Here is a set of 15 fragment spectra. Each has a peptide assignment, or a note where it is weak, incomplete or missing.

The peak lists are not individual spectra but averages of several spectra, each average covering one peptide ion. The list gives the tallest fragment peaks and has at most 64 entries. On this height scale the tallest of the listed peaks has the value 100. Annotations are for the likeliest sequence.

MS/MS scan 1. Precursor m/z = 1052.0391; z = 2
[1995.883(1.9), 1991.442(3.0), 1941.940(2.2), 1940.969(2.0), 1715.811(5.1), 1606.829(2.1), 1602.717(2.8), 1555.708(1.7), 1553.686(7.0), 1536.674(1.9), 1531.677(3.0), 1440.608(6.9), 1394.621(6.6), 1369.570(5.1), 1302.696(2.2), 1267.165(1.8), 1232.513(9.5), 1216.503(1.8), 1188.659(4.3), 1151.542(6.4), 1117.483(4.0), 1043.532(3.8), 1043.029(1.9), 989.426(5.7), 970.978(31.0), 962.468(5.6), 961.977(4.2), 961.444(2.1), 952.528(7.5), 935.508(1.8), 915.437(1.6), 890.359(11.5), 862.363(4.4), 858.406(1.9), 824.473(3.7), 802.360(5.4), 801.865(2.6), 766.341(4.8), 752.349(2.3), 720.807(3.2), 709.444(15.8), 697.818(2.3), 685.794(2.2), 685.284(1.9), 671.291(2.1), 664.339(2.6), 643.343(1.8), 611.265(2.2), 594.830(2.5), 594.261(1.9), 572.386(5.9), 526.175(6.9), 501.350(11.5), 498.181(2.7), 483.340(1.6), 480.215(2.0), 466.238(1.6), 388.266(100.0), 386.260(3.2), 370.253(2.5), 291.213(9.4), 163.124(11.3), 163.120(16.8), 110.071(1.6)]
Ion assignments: 291.21: y1+; 388.27: y2+; 501.35: y3+; 572.39: y4+; 709.44: y5+; 824.47: y6+; 952.53: y7+; 1188.66: y9+; 594.83: y9++; 1302.70: y10+; 1151.54: b9+; 1394.62: b11+; 697.82: b11++; 1531.68: b12+; 766.34: b12++; 1602.72: b13+; 801.87: b13++; 1715.81: b14+; 858.41: b14++; 370.25: y2-H2O+; 483.34: y3-H2O+; 935.51: y7-NH3+; 643.34: y10-NH3++; 1043.03: p-H2O++; 1043.53: p-NH3++; 480.22: int(HVQD); 110.07: imm. H
Putative peptide: (+144.10)-Q(-17.03)SESEINHVQDHALPK(+144.10) 99%
Intensity explained: 54%

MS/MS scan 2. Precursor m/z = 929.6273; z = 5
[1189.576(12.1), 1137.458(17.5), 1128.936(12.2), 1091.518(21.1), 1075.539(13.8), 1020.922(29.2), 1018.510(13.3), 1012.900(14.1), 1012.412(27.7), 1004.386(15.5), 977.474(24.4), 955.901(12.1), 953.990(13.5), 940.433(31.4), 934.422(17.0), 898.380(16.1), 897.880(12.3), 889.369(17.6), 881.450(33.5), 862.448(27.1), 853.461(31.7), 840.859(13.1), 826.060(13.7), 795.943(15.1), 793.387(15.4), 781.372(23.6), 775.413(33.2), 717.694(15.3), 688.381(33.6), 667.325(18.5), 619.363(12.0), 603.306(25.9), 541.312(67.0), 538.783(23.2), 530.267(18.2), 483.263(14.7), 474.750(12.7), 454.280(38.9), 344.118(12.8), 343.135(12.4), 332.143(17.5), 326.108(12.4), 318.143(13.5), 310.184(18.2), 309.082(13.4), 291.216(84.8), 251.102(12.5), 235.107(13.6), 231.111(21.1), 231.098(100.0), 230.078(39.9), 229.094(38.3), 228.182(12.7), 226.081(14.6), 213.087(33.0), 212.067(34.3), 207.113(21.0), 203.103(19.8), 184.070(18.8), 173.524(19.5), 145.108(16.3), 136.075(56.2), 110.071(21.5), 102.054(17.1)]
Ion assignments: 291.22: y1+; 454.28: y2+; 541.31: y3+; 688.38: y4+; 775.41: y5+; 862.45: y6+; 977.47: y7+; 1091.52: y8+; 619.36: b3+; 310.18: b3++; 474.75: b6++; 538.78: b7++; 603.31: b8++; 795.94: b10++; 853.46: b11++; 953.99: b13++; 1018.51: b14++; 1075.54: b15++; 1189.58: b17++; 793.39: b17+++; 530.27: b7-NH3++; 207.11: int(SF-CO); 229.09: int(NN); 230.08: int(ND); 235.11: int(SF); 251.10: int(SY); 343.14: int(NNN); 344.12: int(NND); 102.05: imm. E; 136.08: imm. Y; 145.11: whole tag
Putative peptide: (+144.10)-SK(+144.10)DTNNQELK(+144.10)DSNENNNNNNDVENDNFNDSSFSYK(+144.10) 99%
Intensity explained: 53%

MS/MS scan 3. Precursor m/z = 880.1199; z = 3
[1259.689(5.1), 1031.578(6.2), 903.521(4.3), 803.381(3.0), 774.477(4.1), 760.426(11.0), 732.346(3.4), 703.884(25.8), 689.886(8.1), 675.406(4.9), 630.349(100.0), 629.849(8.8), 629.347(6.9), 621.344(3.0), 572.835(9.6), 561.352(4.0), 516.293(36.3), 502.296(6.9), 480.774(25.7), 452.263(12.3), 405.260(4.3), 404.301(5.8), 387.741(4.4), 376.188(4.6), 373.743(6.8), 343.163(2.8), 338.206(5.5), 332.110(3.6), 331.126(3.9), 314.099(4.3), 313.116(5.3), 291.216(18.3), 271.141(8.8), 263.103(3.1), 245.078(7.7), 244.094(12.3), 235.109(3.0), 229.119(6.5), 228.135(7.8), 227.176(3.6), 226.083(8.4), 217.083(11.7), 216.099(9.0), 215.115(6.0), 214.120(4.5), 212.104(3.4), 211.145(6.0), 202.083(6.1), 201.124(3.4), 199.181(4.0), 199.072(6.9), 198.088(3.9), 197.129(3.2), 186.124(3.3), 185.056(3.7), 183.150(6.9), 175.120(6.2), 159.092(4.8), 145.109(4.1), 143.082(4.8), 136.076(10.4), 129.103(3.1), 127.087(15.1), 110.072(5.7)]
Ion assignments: 675.41: b4+; 338.21: b4++; 774.48: b5+; 387.74: b5++; 903.52: b6+; 452.26: b6++; 480.77: b7++; 1031.58: b8+; 516.29: b8++; 572.84: b9++; 1259.69: b10+; 630.35: b10++; 703.88: b11++; 760.43: b12++; 217.08: y2-H2O+; 331.13: y3-H2O+; 332.11: y3-NH3+; 621.34: b10-H2O++; 186.12: int(NV-CO); 199.18: int(LL-CO); 201.12: int(VE-CO); 202.08: int(SN); 214.12: int(NV); 216.10: int(NE-CO); 226.08: int(NE-H2O); 227.18: int(LL); 229.12: int(VE); 235.11: int(DF-CO); 244.09: int(NE); 245.08: int(DE); 263.10: int(DF); 271.14: int(GNV); 343.16: int(NVE); 376.19: int(IDF); 145.11: whole tag
Putative peptide: (+144.10)-SK(+144.10)GNVEGAIDFLLLDESNVNES 90%
Intensity explained: 67%

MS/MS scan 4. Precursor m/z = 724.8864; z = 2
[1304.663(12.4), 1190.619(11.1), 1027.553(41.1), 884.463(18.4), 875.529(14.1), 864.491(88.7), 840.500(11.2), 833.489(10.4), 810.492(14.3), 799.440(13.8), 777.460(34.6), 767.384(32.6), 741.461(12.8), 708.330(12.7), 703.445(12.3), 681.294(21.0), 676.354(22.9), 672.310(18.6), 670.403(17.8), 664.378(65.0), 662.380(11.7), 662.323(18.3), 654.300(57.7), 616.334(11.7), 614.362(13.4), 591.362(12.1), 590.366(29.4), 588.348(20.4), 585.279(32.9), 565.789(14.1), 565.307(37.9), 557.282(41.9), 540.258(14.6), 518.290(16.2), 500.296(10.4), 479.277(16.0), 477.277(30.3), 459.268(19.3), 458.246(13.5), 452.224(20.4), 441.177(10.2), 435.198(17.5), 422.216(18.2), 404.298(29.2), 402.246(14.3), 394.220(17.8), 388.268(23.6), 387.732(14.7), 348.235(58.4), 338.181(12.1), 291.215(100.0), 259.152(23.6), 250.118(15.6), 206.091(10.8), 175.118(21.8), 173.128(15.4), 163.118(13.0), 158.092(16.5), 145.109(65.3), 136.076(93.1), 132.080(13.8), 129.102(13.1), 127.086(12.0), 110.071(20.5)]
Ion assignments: 175.12: y1+; 338.18: y2+; 452.22: y3+; 565.31: y4+; 664.38: y5+; 777.46: y6+; 864.49: y7+; 1027.55: y8+; 1190.62: y9+; 259.15: b1+; 422.22: b2+; 585.28: b3+; 672.31: b4+; 884.46: b6+; 158.09: y1-NH3+; 435.20: y3-NH3+; 654.30: b4-H2O+; 767.38: b5-H2O+; 394.22: a2+; 557.28: a3+; 136.08: imm. Y; 145.11: whole tag
Putative peptide: (+144.10)-NYYSIVINYR 99%
Intensity explained: 50%

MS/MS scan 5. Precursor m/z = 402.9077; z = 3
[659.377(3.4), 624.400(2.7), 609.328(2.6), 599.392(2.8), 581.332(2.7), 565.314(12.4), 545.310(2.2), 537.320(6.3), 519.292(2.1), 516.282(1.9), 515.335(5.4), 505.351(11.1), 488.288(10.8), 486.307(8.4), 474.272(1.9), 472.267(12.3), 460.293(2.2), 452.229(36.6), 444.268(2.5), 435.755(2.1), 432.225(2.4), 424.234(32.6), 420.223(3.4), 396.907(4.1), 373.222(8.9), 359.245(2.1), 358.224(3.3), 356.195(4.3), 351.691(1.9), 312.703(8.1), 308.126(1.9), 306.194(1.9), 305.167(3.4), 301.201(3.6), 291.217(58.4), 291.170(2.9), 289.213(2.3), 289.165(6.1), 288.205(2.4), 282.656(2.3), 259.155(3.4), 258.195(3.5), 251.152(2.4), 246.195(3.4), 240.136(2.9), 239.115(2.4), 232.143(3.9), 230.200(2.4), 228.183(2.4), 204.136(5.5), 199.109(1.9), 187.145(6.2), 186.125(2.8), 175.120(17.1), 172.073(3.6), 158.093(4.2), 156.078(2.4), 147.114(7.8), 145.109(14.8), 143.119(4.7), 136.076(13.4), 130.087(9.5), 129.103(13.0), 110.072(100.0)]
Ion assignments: 291.22: y1+; 505.35: y3+; 232.14: b1+; 289.17: b2+; 452.23: b3+; 565.31: b4+; 351.69: b5++; 624.40: y4-H2O+; 312.70: y4-H2O++; 424.23: a3+; 537.32: a4+; 396.91: p-H2O+++; 239.12: int(HT); 251.15: int(LH); 110.07: imm. H; 136.08: imm. Y; 145.11: whole tag
Putative peptide: (+144.10)-SGYLHTIK(+144.10) 99%
Intensity explained: 61%

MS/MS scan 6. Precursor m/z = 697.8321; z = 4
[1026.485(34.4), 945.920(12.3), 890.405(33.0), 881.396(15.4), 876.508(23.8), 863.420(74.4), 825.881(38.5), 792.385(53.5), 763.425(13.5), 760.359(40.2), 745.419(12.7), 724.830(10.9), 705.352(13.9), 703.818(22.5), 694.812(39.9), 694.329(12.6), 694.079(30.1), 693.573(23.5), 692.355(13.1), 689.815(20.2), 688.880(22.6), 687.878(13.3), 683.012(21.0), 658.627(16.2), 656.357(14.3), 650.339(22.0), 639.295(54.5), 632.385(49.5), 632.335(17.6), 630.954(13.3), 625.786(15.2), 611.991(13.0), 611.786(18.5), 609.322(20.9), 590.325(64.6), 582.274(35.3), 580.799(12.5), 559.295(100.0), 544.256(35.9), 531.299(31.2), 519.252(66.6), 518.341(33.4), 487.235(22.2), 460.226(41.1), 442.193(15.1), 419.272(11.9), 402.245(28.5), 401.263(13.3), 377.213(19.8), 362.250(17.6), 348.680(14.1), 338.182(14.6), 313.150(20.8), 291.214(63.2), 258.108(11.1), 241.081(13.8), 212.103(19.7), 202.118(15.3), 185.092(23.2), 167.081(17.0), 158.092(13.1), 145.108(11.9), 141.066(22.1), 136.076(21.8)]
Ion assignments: 291.21: y1+; 419.27: y2+; 518.34: y3+; 632.39: y4+; 580.80: y8++; 460.23: b3+; 559.30: b4+; 348.68: b5++; 487.24: b7++; 544.26: b8++; 625.79: b9++; 689.82: b10++; 401.26: y2-H2O+; 402.25: y2-NH3+; 531.30: a4+; 693.57: p-NH3++++; 136.08: imm. Y; 145.11: whole tag
Putative peptide: (+144.10)-NSNVHYNNYQSYYNNHNVQK(+144.10) 99%
Intensity explained: 33%

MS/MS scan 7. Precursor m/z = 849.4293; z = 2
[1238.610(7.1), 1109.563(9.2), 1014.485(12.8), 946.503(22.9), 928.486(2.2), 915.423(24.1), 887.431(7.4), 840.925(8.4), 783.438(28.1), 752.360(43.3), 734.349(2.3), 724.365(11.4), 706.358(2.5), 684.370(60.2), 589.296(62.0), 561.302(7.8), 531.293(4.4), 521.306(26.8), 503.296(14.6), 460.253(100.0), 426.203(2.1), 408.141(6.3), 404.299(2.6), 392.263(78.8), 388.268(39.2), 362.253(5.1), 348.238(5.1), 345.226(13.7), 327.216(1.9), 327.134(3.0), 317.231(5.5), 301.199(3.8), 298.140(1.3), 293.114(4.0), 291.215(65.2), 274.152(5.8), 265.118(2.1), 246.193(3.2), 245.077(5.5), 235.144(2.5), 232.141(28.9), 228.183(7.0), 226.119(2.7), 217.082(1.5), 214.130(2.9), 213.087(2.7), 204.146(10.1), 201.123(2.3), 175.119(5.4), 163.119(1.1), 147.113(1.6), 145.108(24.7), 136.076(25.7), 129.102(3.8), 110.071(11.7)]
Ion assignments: 291.22: y1+; 392.26: y2+; 521.31: y3+; 684.37: y4+; 783.44: y5+; 946.50: y6+; 1109.56: y7+; 1238.61: y8+; 232.14: b1+; 345.23: b2+; 460.25: b3+; 589.30: b4+; 752.36: b5+; 915.42: b6+; 1014.49: b7+; 503.30: y3-H2O+; 928.49: y6-H2O+; 327.22: b2-H2O+; 734.35: b5-H2O+; 204.15: a1+; 317.23: a2+; 561.30: a4+; 724.37: a5+; 887.43: a6+; 217.08: int(DE-CO); 245.08: int(DE); 265.12: int(EY-CO); 293.11: int(EY); 327.13: int(YY); 408.14: int(DEY); 426.20: int(YYV); 136.08: imm. Y; 145.11: whole tag
Putative peptide: (+144.10)-SIDEYYVYETK(+144.10) 99%
Intensity explained: 85%

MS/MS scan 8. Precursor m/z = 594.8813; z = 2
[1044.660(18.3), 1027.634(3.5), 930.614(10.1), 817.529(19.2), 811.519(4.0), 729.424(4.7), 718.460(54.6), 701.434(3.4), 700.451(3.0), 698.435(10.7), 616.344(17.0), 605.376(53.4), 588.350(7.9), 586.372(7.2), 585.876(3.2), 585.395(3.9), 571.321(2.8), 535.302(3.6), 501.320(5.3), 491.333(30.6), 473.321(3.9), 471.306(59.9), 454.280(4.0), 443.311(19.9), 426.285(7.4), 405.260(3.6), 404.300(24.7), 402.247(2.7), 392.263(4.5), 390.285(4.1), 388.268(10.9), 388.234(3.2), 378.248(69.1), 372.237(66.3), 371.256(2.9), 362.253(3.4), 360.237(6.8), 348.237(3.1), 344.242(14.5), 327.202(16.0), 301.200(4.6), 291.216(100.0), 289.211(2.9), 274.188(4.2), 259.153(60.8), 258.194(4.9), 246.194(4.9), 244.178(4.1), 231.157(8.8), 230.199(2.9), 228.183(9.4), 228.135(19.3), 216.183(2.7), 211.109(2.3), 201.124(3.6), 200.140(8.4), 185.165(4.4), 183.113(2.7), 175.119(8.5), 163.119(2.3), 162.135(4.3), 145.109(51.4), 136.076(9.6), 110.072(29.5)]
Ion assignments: 291.22: y1+; 378.25: y2+; 491.33: y3+; 605.38: y4+; 718.46: y5+; 817.53: y6+; 930.61: y7+; 259.15: b1+; 372.24: b2+; 471.31: b3+; 698.44: b5+; 811.52: b6+; 274.19: y1-NH3+; 360.24: y2-H2O+; 473.32: y3-H2O+; 588.35: y4-NH3+; 700.45: y5-H2O+; 701.43: y5-NH3+; 454.28: b3-NH3+; 231.16: a1+; 344.24: a2+; 443.31: a3+; 585.88: p-H2O++; 586.37: p-NH3++; 183.11: int(LS-H2O); 200.14: int(IN-CO); 201.12: int(LS); 228.14: int(IN); 327.20: int(VIN); 145.11: whole tag
Putative peptide: (+144.10)-NLVINLSK(+144.10) 80% / (+144.10)-NIVLNLSK(+144.10) 20%

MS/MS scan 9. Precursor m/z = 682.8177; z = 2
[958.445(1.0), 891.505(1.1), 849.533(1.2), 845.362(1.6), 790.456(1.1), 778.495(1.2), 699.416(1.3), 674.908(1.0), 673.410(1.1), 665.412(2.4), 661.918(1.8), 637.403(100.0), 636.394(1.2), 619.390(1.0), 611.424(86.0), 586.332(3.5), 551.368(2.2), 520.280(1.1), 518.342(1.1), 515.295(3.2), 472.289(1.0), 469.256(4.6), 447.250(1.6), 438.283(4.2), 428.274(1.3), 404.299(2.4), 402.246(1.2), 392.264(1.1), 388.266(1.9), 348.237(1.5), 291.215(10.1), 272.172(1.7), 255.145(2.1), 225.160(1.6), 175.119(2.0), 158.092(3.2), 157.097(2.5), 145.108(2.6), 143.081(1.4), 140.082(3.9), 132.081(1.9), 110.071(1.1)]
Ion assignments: 175.12: y1+; 469.26: y3+; 845.36: y6+; 958.45: y7+; 520.28: b3+; 158.09: y1-NH3+; 145.11: whole tag
Putative peptide: (+144.10)-MMITC(+57.02)DFFR 90%
Intensity explained: 6%

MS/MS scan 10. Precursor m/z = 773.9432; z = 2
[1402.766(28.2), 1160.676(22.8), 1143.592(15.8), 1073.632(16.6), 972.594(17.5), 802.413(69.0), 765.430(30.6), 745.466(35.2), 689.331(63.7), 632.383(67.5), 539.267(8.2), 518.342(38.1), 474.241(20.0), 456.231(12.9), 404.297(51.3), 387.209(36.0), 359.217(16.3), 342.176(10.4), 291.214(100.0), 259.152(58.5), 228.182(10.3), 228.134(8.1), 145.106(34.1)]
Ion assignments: 291.21: y1+; 404.30: y2+; 518.34: y3+; 632.38: y4+; 745.47: y5+; 972.59: y7+; 1073.63: y8+; 1160.68: y9+; 259.15: b1+; 387.21: b2+; 474.24: b3+; 689.33: b5+; 802.41: b6+; 1143.59: b9+; 456.23: b3-H2O+; 359.22: a2+; 765.43: p-NH3++; 228.13: int(NL); 342.18: int(LNN); 145.11: whole tag
Putative peptide: (+144.10)-NQSTNLLNNIK(+144.10) 99%
Intensity explained: 94%

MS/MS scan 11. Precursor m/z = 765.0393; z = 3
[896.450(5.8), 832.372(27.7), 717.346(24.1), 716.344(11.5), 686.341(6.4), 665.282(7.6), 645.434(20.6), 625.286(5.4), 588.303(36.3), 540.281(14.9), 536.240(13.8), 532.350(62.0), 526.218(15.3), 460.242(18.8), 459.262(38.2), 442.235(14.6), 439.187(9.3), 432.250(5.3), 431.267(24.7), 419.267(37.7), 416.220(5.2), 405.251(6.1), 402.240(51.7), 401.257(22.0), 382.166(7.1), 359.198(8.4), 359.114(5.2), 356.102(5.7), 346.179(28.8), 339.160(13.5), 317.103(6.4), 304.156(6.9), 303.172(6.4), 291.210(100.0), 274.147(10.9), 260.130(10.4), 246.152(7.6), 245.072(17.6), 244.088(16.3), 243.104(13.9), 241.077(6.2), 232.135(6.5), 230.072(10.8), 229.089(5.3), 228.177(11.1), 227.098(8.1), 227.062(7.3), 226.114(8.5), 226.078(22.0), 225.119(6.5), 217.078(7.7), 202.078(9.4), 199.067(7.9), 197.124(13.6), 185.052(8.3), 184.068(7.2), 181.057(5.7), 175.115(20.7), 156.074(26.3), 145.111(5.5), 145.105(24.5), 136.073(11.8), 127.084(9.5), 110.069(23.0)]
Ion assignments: 291.21: y1+; 419.27: y2+; 532.35: y3+; 645.43: y4+; 232.14: b1+; 346.18: b2+; 459.26: b3+; 588.30: b4+; 717.35: b5+; 832.37: b6+; 401.26: y2-H2O+; 402.24: y2-NH3+; 442.24: b3-NH3+; 431.27: a3+; 184.07: int(SN-H2O); 199.07: int(ES-H2O); 202.08: int(SN); 217.08: int(ES); 226.08: int(EN-H2O); 227.06: int(ED-H2O); 230.07: int(ND); 243.10: int(NQ); 244.09: int(EN); 245.07: int(ED); 317.10: int(SND); 359.11: int(NDE); 145.11: whole tag
Putative peptide: (+144.10)-SNIEEDESNDENQIIQK(+144.10) 99%
Intensity explained: 64%

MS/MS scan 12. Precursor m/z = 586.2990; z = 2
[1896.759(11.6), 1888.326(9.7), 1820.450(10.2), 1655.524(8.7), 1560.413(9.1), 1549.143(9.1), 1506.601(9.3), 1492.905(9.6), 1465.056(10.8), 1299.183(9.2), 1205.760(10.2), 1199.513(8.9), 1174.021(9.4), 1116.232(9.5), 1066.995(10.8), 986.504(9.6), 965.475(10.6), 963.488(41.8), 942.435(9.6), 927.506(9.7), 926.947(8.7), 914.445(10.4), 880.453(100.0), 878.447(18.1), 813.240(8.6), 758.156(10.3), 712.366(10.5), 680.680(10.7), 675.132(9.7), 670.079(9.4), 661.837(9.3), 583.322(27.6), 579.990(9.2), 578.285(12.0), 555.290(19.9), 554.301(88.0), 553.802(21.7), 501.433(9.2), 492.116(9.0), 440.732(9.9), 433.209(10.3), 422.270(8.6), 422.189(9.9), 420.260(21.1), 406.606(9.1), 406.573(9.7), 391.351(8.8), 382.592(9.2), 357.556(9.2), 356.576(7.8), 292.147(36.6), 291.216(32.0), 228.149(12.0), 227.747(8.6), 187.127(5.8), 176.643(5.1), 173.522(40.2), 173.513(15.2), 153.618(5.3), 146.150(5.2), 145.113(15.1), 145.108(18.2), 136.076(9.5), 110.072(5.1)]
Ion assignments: 291.22: y1+; 420.26: y2+; 583.32: y3+; 712.37: y4+; 880.45: y6+; 440.73: y6++; 292.15: b1+; 554.30: p-CH4SO++; 136.08: imm. Y; 145.11: whole tag
Putative peptide: (+144.10)-M(+15.99)PAEYEK(+144.10) 99%
Intensity explained: 37%

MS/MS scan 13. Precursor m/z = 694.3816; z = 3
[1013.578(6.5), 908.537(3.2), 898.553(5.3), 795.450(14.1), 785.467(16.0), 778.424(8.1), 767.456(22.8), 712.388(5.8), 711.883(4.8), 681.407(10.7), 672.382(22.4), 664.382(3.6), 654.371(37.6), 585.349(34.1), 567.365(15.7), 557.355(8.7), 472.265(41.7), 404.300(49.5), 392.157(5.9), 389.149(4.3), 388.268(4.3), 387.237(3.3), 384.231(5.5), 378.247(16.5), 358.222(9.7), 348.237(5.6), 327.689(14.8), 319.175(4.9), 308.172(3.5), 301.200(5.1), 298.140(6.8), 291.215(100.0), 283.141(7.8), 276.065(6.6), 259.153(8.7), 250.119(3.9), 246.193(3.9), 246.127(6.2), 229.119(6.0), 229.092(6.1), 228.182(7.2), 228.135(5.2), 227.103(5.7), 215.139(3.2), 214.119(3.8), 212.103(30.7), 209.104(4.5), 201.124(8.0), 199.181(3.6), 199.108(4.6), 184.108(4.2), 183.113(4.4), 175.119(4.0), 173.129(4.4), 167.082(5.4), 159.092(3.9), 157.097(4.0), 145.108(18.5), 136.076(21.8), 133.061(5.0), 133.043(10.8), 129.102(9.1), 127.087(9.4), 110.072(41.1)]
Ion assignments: 291.22: y1+; 404.30: y2+; 567.37: y3+; 681.41: y4+; 795.45: y5+; 908.54: y6+; 259.15: b1+; 358.22: b2+; 472.27: b3+; 585.35: b4+; 672.38: b5+; 785.47: b6+; 898.55: b7+; 1013.58: b8+; 664.38: y4-NH3+; 778.42: y5-NH3+; 654.37: b5-H2O+; 767.46: b6-H2O+; 557.36: a4+; 173.13: int(IS-CO); 183.11: int(IS-H2O); 201.12: int(IS); 214.12: int(VN); 228.14: int(NI); 229.09: int(NN); 229.12: int(LD); 276.07: int(DC(+57.02)); 389.15: int(LDC(+57.02)); 392.16: int(NNY); 133.04: imm. C(cam); 136.08: imm. Y; 145.11: whole tag
Putative peptide: (+144.10)-NVNISLLDC(+57.02)LNNYIK(+144.10) 99%
Intensity explained: 68%

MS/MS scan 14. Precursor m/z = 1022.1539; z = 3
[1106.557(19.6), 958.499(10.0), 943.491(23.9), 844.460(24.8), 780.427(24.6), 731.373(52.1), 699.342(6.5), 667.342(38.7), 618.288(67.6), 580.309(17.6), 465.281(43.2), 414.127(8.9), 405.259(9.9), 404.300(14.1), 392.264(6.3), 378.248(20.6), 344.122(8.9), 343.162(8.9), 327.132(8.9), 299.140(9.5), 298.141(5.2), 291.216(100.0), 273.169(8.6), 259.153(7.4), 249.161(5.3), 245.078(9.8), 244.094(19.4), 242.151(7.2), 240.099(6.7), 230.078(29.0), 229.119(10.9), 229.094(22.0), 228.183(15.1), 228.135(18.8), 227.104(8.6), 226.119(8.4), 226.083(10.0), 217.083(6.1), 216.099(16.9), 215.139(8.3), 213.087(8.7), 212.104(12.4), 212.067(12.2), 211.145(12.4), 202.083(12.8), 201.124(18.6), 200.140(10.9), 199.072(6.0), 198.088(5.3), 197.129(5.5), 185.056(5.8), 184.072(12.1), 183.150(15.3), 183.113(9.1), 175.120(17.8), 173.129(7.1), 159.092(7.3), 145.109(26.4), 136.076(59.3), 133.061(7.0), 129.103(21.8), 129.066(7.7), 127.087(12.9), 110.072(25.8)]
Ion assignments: 291.22: y1+; 378.25: y2+; 465.28: y3+; 580.31: y4+; 667.34: y5+; 780.43: y6+; 943.49: y7+; 1106.56: y8+; 273.17: b1+; 618.29: b4+; 731.37: b5+; 844.46: b6+; 958.50: b7+; 173.13: int(SL-CO); 183.11: int(SL-H2O); 200.14: int(LN-CO); 201.12: int(SL); 202.08: int(ND-CO); 217.08: int(ED-CO); 228.14: int(LN); 229.09: int(NN); 229.12: int(DI); 230.08: int(ND); 245.08: int(ED); 299.14: int(YY-CO); 327.13: int(YY); 343.16: int(LND); 344.12: int(NDN); 136.08: imm. Y; 145.11: whole tag
Putative peptide: (+144.10)-QTEDILNDNNINDDSLYYLSDSSK(+144.10) 99%
Intensity explained: 67%

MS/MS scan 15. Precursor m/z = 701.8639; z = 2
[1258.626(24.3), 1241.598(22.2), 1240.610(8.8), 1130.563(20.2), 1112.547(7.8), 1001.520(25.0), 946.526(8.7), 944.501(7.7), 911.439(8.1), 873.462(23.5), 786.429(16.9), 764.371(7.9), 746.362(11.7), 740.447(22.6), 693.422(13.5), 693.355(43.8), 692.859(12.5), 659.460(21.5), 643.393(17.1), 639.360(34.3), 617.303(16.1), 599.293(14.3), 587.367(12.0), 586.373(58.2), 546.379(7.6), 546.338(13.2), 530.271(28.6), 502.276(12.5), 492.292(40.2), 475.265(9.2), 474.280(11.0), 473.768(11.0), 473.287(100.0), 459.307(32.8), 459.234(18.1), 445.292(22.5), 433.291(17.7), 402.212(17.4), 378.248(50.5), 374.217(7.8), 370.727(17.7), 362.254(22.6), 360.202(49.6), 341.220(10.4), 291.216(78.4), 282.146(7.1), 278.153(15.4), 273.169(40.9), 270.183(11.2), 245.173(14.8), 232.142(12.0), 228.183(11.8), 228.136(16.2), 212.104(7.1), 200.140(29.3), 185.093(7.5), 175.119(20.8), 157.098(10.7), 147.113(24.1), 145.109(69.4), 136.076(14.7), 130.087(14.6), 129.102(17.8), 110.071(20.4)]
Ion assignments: 291.22: y1+; 378.25: y2+; 492.29: y3+; 639.36: y4+; 786.43: y5+; 873.46: y6+; 944.50: y7+; 1001.52: y8+; 1130.56: y9+; 273.17: b1+; 402.21: b2+; 459.23: b3+; 530.27: b4+; 617.30: b5+; 764.37: b6+; 911.44: b7+; 474.28: y3-H2O+; 475.27: y3-NH3+; 599.29: b5-H2O+; 746.36: b6-H2O+; 245.17: a1+; 374.22: a2+; 502.28: a4+; 692.86: p-H2O++; 693.36: p-NH3++; 145.11: whole tag
Putative peptide: (+144.10)-QEGASFFNSK(+144.10) 99%
Intensity explained: 46%

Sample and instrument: Biological source: Plasmodium falciparum. Precursors were fragmented using HCD.